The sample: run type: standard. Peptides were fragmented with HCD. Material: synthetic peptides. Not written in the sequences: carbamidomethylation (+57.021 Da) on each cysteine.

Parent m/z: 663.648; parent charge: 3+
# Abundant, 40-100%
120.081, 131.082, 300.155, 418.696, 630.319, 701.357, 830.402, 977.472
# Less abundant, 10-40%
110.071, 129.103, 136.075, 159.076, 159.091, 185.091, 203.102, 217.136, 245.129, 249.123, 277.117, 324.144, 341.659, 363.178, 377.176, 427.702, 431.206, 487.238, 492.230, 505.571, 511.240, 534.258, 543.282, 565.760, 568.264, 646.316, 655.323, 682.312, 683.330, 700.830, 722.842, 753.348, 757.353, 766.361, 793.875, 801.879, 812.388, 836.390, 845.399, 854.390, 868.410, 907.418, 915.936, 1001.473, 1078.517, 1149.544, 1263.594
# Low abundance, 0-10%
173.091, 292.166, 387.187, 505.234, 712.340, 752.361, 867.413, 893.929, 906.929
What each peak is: 701.357 -> y7, 120.081 -> imm F, 830.402 -> y8, 131.082 -> a2, 630.319 -> y6, 300.155 -> y3, 977.472 -> y9, 915.936 -> y16++, 159.076 -> b2, 836.390 -> b15-H2O++, 203.102 -> y2, 110.071 -> imm H, 245.129 -> internal PF, 1078.517 -> y10, 753.348 -> internal PFWHNA, 700.830 -> y13++, 568.264 -> internal PFWH, 249.123 -> internal TF, 812.388 -> y8-H2O, 845.399 -> b15++, 907.418 -> y16-NH3++, 185.091 -> y2-H2O, 1263.594 -> y12, 682.312 -> internal PFWHN, 801.879 -> b14++, 431.206 -> internal PFW, 793.875 -> y14++, 159.091 -> imm W, 277.117 -> internal FE, 1149.544 -> y11, 543.282 -> y5, 324.144 -> internal WH, 173.091 -> internal AT, 867.413 -> y15++, 906.929 -> y16-H2O++, 893.929 -> b16++, 387.187 -> y4
Top candidate: SAPFWHNATFEASRSPPS (prob. 0.99)
Molecular formula: C90H125N25O27 | Calculated mass: 1987.9177 Da | Bond coverage: 15 of 17 | Precursor neutral mass: 1987.922 Da | Order not shown by the fragments: S1-A2, P17-S18